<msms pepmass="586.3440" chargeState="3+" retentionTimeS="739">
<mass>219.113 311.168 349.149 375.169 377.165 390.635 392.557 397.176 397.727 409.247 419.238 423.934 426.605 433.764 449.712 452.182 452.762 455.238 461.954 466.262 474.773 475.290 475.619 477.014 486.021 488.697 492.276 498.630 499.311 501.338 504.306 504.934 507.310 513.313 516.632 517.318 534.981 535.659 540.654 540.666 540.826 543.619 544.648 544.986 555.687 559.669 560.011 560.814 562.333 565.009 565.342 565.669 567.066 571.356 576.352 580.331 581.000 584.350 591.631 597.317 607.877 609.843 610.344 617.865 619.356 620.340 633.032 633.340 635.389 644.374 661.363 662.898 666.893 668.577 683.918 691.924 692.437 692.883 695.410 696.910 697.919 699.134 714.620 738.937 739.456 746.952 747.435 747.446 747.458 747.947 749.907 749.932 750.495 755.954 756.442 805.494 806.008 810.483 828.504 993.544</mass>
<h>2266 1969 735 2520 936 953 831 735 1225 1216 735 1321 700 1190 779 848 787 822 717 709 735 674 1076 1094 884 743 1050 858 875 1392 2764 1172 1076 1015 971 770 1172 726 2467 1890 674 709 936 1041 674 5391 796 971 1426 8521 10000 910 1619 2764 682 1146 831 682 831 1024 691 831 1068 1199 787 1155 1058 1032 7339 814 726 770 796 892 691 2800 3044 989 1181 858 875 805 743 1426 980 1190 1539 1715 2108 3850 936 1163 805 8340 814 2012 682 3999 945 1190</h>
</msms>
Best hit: M[Oxidation]VQLGAKGKAQQQILK (firm, 99%)
Molecular formula: C76H137N23O22S
Explained intensity: 39%
Cleavages seen: 9 of 15
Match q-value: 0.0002
Organism: Mus musculus
Precursor neutral mass: 1756.010 Da
Order not fixed by the main ion series: G5-A6, G8-K9, A10-Q12, I14-K16
Peaks accounted for:
219.11: a2
375.17: b3
492.28: b10-NH3 2+
501.34: y4
504.31: y14 3+
507.31: y9 2+
565.01: precursor-CH4SO 3+
565.34: precursor-CH4SO 3+ isotope
571.36: y10 2+
580.33: precursor-H2O 3+
620.34: b12-NH3 2+
635.39: y12 2+
691.92: y13 2+
692.88: b13 2+
747.45: y14-NH3 2+
755.95: y14 2+
805.49: y15 2+
828.50: y7

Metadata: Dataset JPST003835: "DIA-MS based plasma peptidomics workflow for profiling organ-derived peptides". The sample comes from Mus musculus. Recorded for this sample: material: pancreas; extract: endogenous peptide extract. The samples were not digested with a protease. Instrument | timsTOF HT.